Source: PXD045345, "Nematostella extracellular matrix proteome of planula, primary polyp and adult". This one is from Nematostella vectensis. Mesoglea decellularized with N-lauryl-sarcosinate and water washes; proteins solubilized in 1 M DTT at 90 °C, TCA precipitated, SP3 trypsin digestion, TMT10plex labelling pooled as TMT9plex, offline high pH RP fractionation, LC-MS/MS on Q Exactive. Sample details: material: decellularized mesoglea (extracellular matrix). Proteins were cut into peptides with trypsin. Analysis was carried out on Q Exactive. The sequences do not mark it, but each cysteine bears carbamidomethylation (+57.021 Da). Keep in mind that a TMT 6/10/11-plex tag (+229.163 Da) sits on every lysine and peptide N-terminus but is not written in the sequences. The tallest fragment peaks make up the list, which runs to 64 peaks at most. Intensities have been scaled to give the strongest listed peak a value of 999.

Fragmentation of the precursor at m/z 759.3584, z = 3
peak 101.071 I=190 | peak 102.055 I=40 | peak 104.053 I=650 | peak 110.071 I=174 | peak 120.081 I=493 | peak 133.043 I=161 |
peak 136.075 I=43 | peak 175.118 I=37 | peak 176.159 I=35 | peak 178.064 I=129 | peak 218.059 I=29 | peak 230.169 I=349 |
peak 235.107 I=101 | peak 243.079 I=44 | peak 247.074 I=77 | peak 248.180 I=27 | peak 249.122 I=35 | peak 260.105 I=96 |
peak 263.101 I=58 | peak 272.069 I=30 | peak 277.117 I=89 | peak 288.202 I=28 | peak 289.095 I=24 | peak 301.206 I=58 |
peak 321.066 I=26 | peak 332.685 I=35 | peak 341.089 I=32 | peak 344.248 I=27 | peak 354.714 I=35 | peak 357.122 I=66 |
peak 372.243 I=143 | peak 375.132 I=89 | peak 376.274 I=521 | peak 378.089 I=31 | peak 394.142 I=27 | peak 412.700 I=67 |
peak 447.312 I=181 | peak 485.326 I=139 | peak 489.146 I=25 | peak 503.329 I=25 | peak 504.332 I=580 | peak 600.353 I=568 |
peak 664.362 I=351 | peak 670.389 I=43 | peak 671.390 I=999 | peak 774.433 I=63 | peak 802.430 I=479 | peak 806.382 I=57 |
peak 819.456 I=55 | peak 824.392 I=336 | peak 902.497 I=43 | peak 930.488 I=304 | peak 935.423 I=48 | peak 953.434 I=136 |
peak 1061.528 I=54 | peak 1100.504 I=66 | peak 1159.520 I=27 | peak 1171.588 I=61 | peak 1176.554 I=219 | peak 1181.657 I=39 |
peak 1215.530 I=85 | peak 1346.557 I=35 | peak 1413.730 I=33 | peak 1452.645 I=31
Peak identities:
mz,ion
101.07,Imm-Q
102.06,Imm-E
104.05,Imm-M
120.08,Imm-F
133.04,Imm-C(cam)
218.06,int. CG
230.17,intact tag
235.11,int. DF-CO
247.07,int. MD
249.12,int. FE-CO
260.11,int. MQ
263.10,int. DF
277.12,int. FE
289.10,int. CGA
301.21,b(1)
321.07,int. CC
332.69,y(4)²⁺
344.25,a(2)
372.24,b(2)
375.13,int. QMD
376.27,y(1)
378.09,int. CCG
394.14,int. MDF
412.70,y(5)²⁺
447.31,y(2)
485.33,b(3)
504.33,y(3)
600.35,b(4)
664.36,y(4)
671.39,b(5)
774.43,a(6)
802.43,b(6)
824.39,y(5)
902.50,a(7)
930.49,b(7)
935.42,y(6)-H2O
953.43,y(6)
1061.53,b(8)
1100.50,y(7)
1159.52,b(9)-NH3
1176.55,b(9)
1215.53,y(8)
1346.56,y(9)
ID: AAIDAMQMDFECCGAK
Confidence: 99%
Mods: only the fixed ones; Formula: C89[13C]8H156N22[15N]2O30S4; Monoisotopic mass: 2275.0511 Da; Error: +1.0 ppm; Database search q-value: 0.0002; Source protein: Tetraspanin (NEMVEDRAFT_v1g233752, A7SZI2); Order not shown by the fragments: none